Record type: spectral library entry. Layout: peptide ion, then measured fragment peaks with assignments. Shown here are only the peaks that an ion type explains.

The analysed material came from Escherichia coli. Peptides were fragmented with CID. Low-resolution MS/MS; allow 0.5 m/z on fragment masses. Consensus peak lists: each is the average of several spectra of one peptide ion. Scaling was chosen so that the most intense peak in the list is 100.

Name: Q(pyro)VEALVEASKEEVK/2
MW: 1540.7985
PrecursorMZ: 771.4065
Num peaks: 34
246.2 10 y2
340.1 16 b3
357.2 6 y3-H2O
411.0 76 b4
412.1 11 b4 isotope
496.0 6 a5
504.3 12 y4
509.7 6 y9^2
524.1 65 b5
525.2 13 b5 isotope
566.4 12 y10^2
602.0 25 y11^2
623.2 32 b6
624.2 8 b6 isotope
632.3 11 y5
666.5 9 y12^2
719.3 32 y6
720.3 9 y6 isotope
752.1 13 b7
762.5 21 p-H2O^2
790.3 28 y7
791.4 10 y7 isotope
823.1 9 b8
901.4 21 y8-H2O
902.4 8 y8-H2O isotope
919.4 100 y8
920.4 36 y8 isotope
1018.5 74 y9
1019.5 30 y9 isotope
1131.5 13 y10
1132.6 6 y10 isotope
1167.5 8 b11
1296.3 37 b12
1297.5 18 b12 isotope
Confidence: 0.99